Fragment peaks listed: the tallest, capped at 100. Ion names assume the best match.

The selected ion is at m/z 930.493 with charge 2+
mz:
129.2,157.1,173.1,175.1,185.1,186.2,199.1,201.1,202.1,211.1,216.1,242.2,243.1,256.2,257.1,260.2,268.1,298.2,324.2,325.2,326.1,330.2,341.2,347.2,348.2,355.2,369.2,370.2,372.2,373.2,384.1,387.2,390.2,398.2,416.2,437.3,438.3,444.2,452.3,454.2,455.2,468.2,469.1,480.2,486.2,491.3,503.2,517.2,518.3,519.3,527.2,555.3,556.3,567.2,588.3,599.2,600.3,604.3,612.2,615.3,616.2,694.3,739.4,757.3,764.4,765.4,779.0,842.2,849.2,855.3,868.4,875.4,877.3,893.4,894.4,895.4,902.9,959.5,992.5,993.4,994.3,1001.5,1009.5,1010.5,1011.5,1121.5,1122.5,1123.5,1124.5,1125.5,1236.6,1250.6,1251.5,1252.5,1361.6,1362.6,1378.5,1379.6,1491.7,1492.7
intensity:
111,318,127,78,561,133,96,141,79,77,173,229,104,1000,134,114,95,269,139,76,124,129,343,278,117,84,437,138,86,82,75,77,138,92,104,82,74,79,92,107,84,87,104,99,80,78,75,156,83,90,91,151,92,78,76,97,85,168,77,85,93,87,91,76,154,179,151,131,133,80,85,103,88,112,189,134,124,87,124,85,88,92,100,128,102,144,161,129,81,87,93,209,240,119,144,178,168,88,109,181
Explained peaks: 260.2 is y2 | 347.2 is y3 | 517.2 is y5 | 604.3 is y6 | 764.4 is y7 | 893.4 is y8 | 992.5 is y9 | 1121.5 is y10 | 1250.6 is y11 | 1378.5 is y12 | 1491.7 is y13 | 185.1 is b2 | 256.2 is b3 | 369.2 is b4 | 739.4 is b7 | 868.4 is b8 | 242.2 is y2-H2O | 330.2 is y3-NH3 | 1361.6 is y12-NH3 | 157.1 is a2 | 341.2 is a4 | 454.2 is a5 | 370.2 is b4 isotope | 993.4 is y9 isotope | 1379.6 is y12 isotope
Candidate peptides:
* AIALLQEEVEC[Carbamidomethyl]SGISKL | firm
Modifications: carbamidomethylation on C11; Intensity explained: 40%; Organism: Trichodesmium erythraeum; Neutral mass: 1858.971 Da

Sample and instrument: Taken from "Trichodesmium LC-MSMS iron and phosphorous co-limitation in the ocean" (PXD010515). This sample is of Trichodesmium erythraeum IMS101 origin. Cleaved with trypsin. Data acquired on Orbitrap Fusion. Fragments were measured at unit resolution, so match them within 0.5 m/z.